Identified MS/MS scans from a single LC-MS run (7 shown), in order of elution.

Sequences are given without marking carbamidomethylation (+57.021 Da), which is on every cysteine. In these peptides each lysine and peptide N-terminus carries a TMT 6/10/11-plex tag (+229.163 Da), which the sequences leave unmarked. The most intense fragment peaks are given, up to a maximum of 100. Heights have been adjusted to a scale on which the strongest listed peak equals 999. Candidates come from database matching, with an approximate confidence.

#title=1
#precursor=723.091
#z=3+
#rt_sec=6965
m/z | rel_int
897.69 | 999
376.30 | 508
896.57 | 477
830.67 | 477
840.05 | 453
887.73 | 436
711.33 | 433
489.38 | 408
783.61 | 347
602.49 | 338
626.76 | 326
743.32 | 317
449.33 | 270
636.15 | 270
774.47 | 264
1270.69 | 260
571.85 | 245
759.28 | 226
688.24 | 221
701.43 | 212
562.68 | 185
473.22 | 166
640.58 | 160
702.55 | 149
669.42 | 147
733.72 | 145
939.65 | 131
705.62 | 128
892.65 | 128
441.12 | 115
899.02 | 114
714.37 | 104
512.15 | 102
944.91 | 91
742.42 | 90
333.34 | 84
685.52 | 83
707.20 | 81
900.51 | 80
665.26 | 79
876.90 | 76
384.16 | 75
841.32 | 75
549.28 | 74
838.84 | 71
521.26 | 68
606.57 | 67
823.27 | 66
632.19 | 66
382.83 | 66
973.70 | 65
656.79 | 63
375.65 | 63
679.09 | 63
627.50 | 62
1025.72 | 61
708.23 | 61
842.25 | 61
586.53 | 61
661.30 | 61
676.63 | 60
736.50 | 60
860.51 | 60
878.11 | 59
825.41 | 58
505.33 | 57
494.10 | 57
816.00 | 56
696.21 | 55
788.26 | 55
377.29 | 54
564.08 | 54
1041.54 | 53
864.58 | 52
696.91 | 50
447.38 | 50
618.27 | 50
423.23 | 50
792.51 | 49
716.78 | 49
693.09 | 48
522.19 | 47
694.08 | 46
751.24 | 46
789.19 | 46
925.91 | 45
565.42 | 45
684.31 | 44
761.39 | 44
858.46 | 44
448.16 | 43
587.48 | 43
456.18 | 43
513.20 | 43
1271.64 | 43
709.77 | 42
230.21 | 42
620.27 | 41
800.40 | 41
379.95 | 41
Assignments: 376.30 = y1, 489.38 = y2, 602.49 = y3, 701.43 = y4, 897.69 = y6, 449.33 = y6^2+, 1025.72 = y7, 564.08 = y8^2+, 669.42 = y11^2+, 688.24 = b4, 759.28 = b5, 830.67 = b6, 1041.54 = b9, 571.85 = b10^2+, 1270.69 = b11, 636.15 = b11^2+, 733.72 = b13^2+, 783.61 = b14^2+, 840.05 = b15^2+, 896.57 = b16^2+, 626.76 = b11-18^2+, 774.47 = b14-18^2+, 887.73 = b16-18^2+ or b7, 377.29 = y1 13C, 1271.64 = b11 13C
Putative IDs:
- TEPMAAGPGTQPVVLLK (99%)

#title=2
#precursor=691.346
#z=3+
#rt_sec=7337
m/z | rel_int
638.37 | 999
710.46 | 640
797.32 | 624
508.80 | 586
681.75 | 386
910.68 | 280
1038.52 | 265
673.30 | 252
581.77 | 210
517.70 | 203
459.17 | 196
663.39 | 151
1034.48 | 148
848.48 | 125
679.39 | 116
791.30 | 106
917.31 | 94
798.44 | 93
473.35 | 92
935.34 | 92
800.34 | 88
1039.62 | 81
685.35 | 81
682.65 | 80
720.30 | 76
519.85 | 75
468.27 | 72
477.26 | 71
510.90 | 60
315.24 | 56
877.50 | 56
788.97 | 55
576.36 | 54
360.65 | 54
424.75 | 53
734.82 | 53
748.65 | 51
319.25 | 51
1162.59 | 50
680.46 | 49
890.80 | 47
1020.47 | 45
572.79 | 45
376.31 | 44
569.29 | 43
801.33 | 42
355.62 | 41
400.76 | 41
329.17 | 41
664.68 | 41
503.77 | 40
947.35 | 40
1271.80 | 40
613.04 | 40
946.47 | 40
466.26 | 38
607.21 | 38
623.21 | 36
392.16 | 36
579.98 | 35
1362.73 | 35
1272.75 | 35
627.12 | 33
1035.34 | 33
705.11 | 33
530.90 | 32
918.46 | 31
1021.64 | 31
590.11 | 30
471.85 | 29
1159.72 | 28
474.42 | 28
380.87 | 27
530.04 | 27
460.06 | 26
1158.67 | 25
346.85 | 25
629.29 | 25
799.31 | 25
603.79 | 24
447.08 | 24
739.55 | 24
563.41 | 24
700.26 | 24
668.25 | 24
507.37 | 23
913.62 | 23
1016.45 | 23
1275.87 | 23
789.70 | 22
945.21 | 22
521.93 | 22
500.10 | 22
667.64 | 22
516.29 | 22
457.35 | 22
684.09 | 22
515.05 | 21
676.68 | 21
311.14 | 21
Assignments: 319.25 = y3, 466.26 = y4, 710.46 = y6, 797.32 = y7, 910.68 = y8, 1038.52 = y9, 519.85 = y9^2+, 569.29 = y10^2+, 607.21 = b3, 720.30 = b4, 848.48 = b5, 935.34 = b6, 1034.48 = b7, 517.70 = b7^2+, 1162.59 = b8, 581.77 = b8^2+, 638.37 = b9^2+, 1362.73 = b10, 681.75 = b10^2+, 917.31 = b6-18, 673.30 = b10-18^2+ or b10-17^2+, 685.35 = parent-18^3+, 798.44 = y7 13C, 1035.34 = b7 13C, 1039.62 = y9 13C
Putative IDs:
- GCCLQSVQLSPFFSGR (99%)

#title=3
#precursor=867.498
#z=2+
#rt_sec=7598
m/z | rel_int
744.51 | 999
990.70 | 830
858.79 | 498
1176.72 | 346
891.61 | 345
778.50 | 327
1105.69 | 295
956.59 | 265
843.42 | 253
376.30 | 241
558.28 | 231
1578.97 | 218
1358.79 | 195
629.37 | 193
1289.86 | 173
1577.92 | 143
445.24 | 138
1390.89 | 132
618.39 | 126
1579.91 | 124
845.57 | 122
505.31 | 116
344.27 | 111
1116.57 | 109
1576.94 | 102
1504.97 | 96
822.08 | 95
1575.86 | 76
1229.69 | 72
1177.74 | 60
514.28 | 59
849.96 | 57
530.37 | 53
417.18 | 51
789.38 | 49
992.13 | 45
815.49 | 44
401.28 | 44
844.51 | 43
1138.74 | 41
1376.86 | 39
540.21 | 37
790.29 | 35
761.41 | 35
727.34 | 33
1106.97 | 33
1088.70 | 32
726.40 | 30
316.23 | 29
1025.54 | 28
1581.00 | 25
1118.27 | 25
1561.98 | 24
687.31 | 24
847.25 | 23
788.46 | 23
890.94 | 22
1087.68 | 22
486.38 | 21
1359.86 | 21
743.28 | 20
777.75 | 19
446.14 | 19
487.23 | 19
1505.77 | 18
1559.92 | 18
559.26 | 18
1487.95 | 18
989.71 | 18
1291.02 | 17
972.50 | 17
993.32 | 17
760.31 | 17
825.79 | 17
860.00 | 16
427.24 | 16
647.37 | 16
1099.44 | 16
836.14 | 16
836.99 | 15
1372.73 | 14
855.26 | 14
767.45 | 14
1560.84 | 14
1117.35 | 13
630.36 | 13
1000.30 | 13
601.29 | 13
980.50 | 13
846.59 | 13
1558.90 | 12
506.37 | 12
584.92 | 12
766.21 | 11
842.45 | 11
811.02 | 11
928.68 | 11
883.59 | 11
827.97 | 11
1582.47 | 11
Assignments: 376.30 = y1, 505.31 = y2, 618.39 = y3, 778.50 = y4, 891.61 = y5, 990.70 = y6, 1105.69 = y7, 1176.72 = y8, 1289.86 = y9, 1390.89 = y10, 344.27 = b1, 445.24 = b2, 558.28 = b3, 629.37 = b4, 744.51 = b5, 843.42 = b6, 956.59 = b7, 1116.57 = b8, 1229.69 = b9, 1358.79 = b10, 761.41 = y4-17, 1087.68 = y7-18, 540.21 = b3-18, 726.40 = b5-18, 727.34 = b5-17, 316.23 = a1, 417.18 = a2, 530.37 = a3, 815.49 = a6, 858.79 = parent-18^2+, 446.14 = b2 13C, 506.37 = y2 13C, 559.26 = b3 13C, 630.36 = b4 13C, 844.51 = b6 13C, 1177.74 = y8 13C, 1291.02 = y9 13C, 1359.86 = b10 13C
Putative IDs:
- NTLADVLCLEK (99%)

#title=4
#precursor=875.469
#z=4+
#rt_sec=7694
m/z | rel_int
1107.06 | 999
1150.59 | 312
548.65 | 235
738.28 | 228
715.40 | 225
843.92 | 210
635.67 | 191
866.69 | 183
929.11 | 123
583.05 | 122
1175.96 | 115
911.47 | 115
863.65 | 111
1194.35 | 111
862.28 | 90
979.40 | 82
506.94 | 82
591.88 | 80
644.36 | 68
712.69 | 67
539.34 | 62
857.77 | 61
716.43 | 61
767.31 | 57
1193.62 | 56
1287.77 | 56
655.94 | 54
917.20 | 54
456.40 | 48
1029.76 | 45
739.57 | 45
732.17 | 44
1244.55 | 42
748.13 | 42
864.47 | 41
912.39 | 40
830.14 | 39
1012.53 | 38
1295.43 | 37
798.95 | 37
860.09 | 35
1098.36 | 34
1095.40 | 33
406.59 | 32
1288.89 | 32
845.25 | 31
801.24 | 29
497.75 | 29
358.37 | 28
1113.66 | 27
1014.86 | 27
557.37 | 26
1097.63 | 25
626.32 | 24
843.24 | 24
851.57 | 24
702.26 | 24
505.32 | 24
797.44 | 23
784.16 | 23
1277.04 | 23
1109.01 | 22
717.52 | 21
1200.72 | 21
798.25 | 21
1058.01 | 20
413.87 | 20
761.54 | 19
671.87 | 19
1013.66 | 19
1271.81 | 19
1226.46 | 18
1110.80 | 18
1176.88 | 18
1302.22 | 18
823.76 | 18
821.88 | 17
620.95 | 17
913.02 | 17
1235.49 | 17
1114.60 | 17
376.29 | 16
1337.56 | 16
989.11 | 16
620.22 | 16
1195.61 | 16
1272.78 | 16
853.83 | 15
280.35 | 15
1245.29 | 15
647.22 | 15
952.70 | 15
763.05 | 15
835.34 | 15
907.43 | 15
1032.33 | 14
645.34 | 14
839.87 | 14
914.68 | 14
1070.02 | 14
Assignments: 505.32 = y2, 979.40 = y16^2+, 1058.01 = y18^2+, 1107.06 = y19^2+, 738.28 = y19^3+, 1150.59 = y20^2+, 1193.62 = y21^2+, 863.65 = y23^3+, 644.36 = b4, 715.40 = b5, 911.47 = b7, 1012.53 = b8, 506.94 = b8^2+, 1113.66 = b9, 1200.72 = b10, 1287.77 = b11, 626.32 = b4-18, 645.34 = b4 13C, 716.43 = b5 13C, 912.39 = b7 13C, 1013.66 = b8 13C, 1114.60 = b9 13C, 1288.89 = b11 13C
Putative IDs:
- AQTNAPVTTSSPSATEMTALATQIAALHEK (99%)

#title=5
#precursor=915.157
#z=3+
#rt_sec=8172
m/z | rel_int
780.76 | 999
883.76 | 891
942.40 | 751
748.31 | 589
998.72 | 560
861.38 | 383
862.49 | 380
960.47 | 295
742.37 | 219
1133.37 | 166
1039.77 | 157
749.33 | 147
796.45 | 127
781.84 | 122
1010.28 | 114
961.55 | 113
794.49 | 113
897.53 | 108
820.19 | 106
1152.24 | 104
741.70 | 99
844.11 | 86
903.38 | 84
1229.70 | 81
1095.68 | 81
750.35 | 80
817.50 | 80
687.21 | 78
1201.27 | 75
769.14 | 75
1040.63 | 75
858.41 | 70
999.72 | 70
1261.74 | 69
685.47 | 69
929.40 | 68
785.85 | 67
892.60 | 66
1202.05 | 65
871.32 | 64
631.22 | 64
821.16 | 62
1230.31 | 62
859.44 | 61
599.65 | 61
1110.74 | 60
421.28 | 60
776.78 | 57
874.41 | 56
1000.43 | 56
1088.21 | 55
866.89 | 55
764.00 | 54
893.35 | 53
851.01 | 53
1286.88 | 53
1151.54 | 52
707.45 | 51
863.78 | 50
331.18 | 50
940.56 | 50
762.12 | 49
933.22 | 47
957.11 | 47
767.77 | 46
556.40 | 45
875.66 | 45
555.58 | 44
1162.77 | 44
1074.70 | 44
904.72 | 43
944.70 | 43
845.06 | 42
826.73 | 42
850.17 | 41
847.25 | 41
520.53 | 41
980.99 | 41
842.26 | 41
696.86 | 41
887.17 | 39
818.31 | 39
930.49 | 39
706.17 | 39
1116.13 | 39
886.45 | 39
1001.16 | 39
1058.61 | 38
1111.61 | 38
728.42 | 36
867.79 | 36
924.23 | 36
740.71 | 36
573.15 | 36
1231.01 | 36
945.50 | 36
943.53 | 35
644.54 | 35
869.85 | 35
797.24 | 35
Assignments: 748.31 = y6, 861.38 = y7, 960.47 = y8, 1261.74 = y11, 817.50 = y15^2+, 940.56 = b6, 1039.77 = b7, 1110.74 = b8, 742.37 = b12^2+, 942.40 = b16^2+, 998.72 = b17^2+, 844.11 = y16-18^2+, 883.76 = b15-18^2+, 749.33 = y6 13C, 961.55 = y8 13C, 1040.63 = b7 13C, 1111.61 = b8 13C
Putative IDs:
- QLQNQVVASGDISTLVLPTEMDR (90%)

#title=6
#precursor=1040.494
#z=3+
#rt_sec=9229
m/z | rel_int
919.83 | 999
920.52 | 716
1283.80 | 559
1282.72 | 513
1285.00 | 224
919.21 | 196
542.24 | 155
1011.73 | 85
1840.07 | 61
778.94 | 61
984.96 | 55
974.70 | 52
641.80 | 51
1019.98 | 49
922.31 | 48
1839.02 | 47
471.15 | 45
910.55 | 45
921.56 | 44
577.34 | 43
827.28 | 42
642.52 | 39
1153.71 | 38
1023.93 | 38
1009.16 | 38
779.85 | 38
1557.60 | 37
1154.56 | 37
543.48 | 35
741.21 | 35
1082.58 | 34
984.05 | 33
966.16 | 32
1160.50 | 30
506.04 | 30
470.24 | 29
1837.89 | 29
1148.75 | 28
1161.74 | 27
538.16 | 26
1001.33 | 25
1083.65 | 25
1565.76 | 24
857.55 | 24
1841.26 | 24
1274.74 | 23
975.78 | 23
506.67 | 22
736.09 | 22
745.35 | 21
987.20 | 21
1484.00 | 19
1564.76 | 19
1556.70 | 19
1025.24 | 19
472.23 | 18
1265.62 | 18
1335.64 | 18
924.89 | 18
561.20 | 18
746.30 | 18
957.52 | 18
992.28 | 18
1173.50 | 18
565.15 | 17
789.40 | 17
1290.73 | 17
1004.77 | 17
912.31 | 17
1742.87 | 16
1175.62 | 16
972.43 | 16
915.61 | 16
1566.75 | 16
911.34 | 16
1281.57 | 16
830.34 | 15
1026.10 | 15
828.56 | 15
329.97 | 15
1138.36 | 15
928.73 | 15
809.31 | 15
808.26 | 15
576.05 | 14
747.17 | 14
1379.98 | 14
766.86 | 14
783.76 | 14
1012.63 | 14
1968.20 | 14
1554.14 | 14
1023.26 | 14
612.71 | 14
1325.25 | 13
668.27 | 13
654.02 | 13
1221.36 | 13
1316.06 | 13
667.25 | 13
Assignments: 538.16 = y4, 827.28 = y6, 1160.50 = y9, 778.94 = y12^2+, 1837.89 = y15, 919.83 = y15^2+, 984.05 = y16^2+, 542.24 = b3, 1011.73 = b7, 1082.58 = b8, 1153.71 = b9, 1282.72 = b10, 910.55 = y15-18^2+, 1012.63 = b7 13C, 1083.65 = b8 13C
Putative IDs:
- QLAPQEDAAEPPSPWLDAFCEDFTR (99%)

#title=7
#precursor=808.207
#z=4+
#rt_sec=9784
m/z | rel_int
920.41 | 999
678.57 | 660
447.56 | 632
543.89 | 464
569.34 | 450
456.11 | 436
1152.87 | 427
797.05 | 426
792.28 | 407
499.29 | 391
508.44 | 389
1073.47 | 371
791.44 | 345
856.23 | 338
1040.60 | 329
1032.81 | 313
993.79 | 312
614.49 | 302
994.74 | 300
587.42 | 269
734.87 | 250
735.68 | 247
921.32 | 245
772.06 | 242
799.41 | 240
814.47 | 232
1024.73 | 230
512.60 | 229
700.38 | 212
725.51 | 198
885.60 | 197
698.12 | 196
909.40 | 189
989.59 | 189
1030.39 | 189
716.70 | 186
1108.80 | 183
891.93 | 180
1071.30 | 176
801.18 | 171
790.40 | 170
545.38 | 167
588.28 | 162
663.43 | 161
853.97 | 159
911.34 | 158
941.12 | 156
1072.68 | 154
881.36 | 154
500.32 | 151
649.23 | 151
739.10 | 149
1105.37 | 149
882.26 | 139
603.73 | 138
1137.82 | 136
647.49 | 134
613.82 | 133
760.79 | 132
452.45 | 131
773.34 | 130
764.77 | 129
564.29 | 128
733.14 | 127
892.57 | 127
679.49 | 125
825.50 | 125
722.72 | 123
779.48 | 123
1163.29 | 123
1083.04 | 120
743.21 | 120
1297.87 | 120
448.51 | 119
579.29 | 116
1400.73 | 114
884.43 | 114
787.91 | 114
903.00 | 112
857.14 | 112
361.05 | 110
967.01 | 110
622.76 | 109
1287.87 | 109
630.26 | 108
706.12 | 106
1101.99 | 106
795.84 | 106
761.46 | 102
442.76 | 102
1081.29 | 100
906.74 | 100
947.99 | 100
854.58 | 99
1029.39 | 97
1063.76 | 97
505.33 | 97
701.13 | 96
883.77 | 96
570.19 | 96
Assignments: 447.56 = y2, 909.40 = y6, 678.57 = y10^2+, 791.44 = y12^2+, 856.23 = y13^2+, 920.41 = y15^2+, 993.79 = y16^2+, 1029.39 = y17^2+, 1072.68 = y18^2+, 587.42 = b5, 700.38 = b6, 569.34 = b5-18, 448.51 = y2 13C, 570.19 = b5-18 13C
Putative IDs:
- SAGAALDSLASAFGAELIPHVLPHLDAK (99%)

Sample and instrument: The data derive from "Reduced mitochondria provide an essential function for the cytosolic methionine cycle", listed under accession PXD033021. The sample was obtained from Paratrimastix pyriformis. The sample: material: cells; tmt channels: differential centrifugation subcellular fractions (LOPIT). Digestion: trypsin. The peptide ions were fragmented by CID; the mass spectrometer was Orbitrap Fusion. Fragments were measured at unit resolution, so match them within 0.5 m/z.